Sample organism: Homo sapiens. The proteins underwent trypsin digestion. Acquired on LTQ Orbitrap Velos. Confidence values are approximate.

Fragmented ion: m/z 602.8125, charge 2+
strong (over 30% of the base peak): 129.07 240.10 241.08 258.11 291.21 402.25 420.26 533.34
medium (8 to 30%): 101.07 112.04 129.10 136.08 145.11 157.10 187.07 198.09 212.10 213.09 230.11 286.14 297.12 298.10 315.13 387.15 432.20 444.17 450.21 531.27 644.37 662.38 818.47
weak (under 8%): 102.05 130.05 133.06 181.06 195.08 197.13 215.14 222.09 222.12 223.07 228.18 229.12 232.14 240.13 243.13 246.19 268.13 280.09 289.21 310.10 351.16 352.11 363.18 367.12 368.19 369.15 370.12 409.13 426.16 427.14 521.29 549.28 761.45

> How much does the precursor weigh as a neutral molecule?
Computed: 1203.610 Da. Method: (m/z − 1.00728) × 2.

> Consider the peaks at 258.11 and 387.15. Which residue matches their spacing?
Taking the difference yields 129.04, in agreement with glutamate (E), residue mass 129.04.

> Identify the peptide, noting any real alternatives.
(+42.01)-SQEGVELEK(+144.10), 99%

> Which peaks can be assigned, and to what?
immonium Q at 101.07; a1 at 102.05; GV-28 internal at 129.10; b1 at 130.05; whole tag at 145.11; GV internal at 157.10; EG internal at 187.07; EL-28 internal at 215.14; VE internal at 229.12; a2 at 230.11; b2-18 at 240.10; b2-17 at 241.08; EL internal at 243.13; b2 at 258.11; EGV-18 internal at 268.13; EGV internal at 286.14; y1 at 291.21; QEG-18 internal at 297.12; QEG internal at 315.13; b3-17 at 370.12; b3 at 387.15; y2-18 at 402.25; y2 at 420.26; b4-18 at 426.16; b4-17 at 427.14; b4 at 444.17; y3 at 533.34; y4-18 at 644.37; y4 at 662.38; y5 at 761.45; y6 at 818.47

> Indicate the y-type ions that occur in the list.
y1, y2, y3, y4, y5 and y6.